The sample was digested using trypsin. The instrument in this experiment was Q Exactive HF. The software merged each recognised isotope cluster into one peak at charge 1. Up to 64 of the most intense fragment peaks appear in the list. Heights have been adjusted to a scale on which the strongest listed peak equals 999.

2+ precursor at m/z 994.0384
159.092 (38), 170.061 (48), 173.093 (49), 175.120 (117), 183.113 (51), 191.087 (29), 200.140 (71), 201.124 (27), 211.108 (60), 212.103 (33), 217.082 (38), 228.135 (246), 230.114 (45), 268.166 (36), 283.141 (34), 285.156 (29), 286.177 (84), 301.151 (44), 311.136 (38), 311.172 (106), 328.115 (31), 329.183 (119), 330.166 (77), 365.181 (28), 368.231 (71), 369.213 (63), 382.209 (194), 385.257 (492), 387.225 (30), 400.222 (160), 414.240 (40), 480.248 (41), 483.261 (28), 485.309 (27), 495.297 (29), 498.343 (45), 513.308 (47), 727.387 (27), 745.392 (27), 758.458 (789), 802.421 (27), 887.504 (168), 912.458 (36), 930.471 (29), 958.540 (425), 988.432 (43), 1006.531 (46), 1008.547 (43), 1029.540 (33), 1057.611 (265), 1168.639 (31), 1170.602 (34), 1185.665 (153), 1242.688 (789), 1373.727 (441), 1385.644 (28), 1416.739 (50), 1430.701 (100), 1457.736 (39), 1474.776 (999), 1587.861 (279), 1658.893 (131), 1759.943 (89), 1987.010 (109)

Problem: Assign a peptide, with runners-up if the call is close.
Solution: VQTAITMGQVAEPYIPLR [0.99]

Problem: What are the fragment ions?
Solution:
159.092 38 ?
170.061 48 ?
173.093 49 internal TA
175.120 117 y1
183.113 51 ?
191.087 29 ?
200.140 71 a2
201.124 27 ?
211.108 60 b2-NH3
212.103 33 internal QT-H2O
217.082 38 ?
228.135 246 b2
230.114 45 internal QT
268.166 36 internal TAI-H2O
283.141 34 internal QTA-H2O
285.156 29 internal GQV
286.177 84 internal TAI
301.151 44 internal QTA
311.136 38 ?
311.172 106 b3-H2O
328.115 31 ?
329.183 119 b3
330.166 77 ?
365.181 28 ?
368.231 71 y3-NH3
369.213 63 ?
382.209 194 b4-H2O
385.257 492 y3
387.225 30 internal TAIT
400.222 160 b4
414.240 40 ?
480.248 41 ?
483.261 28 ?
485.309 27 a5
495.297 29 b5-H2O
498.343 45 y4
513.308 47 b5
727.387 27 b7-H2O
745.392 27 b7
758.458 789 y6
802.421 27 b8
887.504 168 y7
912.458 36 b9-H2O
930.471 29 b9
958.540 425 y8
988.432 43 ?
1006.531 46 ?
1008.547 43 ?
1029.540 33 b10
1057.611 265 y9
1168.639 31 y10-NH3
1170.602 34 ?
1185.665 153 y10
1242.688 789 y11
1373.727 441 y12
1385.644 28 ?
1416.739 50 ?
1430.701 100 ?
1457.736 39 y13-NH3
1474.776 999 y13
1587.861 279 y14
1658.893 131 y15
1759.943 89 y16
1987.010 109 ?

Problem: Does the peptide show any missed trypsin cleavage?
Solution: The peptide contains none.